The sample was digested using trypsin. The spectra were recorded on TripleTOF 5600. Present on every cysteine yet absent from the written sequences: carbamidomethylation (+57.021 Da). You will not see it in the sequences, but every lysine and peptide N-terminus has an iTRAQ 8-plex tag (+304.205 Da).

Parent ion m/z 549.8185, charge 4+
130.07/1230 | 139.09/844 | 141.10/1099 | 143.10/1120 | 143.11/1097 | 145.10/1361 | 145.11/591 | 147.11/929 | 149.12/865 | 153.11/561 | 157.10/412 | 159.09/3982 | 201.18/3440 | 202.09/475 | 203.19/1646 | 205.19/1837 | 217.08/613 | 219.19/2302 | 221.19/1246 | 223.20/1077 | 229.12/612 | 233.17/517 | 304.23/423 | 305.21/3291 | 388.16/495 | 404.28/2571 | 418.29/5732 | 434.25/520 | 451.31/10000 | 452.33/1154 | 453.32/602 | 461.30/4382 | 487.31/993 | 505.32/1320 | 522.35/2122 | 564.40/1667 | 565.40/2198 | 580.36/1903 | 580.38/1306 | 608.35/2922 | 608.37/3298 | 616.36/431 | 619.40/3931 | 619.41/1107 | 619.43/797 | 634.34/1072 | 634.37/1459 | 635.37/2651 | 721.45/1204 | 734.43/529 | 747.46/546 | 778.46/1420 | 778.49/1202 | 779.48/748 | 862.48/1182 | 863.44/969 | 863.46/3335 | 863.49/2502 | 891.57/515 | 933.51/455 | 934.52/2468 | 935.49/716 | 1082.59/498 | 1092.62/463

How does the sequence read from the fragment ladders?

In neutral form, the 4+ precursor at m/z 549.8185 has a mass of 2195.245 Da.

y ions: C-terminus first, starting mass water plus a proton (19.018):
y1 451.31: +432.29 = K(+304.21)
y2 522.35: +71.04 = A
y3 619.41: +97.06 = P
y4 734.43: +115.02 = D
Interval from the last y ion to the full peptide (MH+): 1461.82 = an open gap

We read the b series from the N-terminus, starting from a proton (1.007):
b1 404.28: +403.27 = V with the terminal +304.21
b2 461.30: +57.02 = G
b3 608.37: +147.07 = F
b4 721.45: +113.08 = L/I
b5 778.49: +57.04 = G
b6 891.57: +113.08 = L/I

Across the two ladders, b 891.57 to the complement of y 734.43: 571.26 = an open gap

These steps get as far as VGFLGL{571.26}DPAK, leaving the gaps open. Mass does not tell L from I, so L stands for either.

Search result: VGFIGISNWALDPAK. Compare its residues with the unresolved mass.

571.26 Da is SNWAL, whose residues add up to 571.275.
Peptide mass: 2195.256 Da (calculated).

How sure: very strong, 99%
Explained peaks: 159.09 = Imm-W, 404.28 = b1, 451.31 = y1, 461.30 = b2, 505.32 = y2-NH3, 522.35 = y2, 580.38 = a3, 608.37 = b3, 619.41 = y3, 721.45 = b4, 734.43 = y4, 778.49 = b5, 891.57 = b6, 1092.62 = b8